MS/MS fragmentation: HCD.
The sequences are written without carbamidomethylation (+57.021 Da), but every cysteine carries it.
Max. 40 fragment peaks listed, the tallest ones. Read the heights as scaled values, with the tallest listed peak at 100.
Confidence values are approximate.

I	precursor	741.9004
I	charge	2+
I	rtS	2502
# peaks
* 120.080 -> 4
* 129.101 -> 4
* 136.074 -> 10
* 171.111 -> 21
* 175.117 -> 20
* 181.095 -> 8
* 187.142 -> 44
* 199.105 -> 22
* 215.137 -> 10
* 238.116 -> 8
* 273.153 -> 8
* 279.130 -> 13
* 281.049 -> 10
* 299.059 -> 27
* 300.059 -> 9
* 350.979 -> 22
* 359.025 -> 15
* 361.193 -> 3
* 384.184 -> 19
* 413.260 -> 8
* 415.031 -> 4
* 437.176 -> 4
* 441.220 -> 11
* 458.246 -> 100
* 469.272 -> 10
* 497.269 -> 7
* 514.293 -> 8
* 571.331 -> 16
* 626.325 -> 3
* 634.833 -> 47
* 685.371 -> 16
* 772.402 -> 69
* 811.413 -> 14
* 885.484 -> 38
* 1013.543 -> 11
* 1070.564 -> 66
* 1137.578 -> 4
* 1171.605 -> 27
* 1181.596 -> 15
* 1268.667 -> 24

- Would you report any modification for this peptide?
  No, none to report.

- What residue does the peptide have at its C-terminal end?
  Arginine, symbol R.

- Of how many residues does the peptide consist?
  13 residues.

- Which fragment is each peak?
  y1 +R	175.117
y2 +W	361.193
y3 +P	458.246
y4 +I	571.331
y5 +N	685.371
y6 +S	772.402
y7 +L	885.484
y8 +Q	1013.543
y9 +G	1070.564
y10 +T	1171.605
y11 +P	1268.667
y11++	634.833
b2 +TL	215.137
y3-NH3	441.220
y11-NH3++	626.325
a2	187.142
int PT-CO	171.111
int PT-H2O	181.095
int PT	199.105
int PTGQ	384.184
int PTGQL	497.269

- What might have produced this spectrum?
  TLPTGQLSNIPWR
How sure: 99%
Not ruled out: none in contention

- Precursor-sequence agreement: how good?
  The error is -8.6 ppm, given a calculated m/z of 741.9068.

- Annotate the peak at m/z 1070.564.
  The signal at m/z 1070.564 is annotated y9: the last 9 residues (GQLSNIPWR), charge 1+.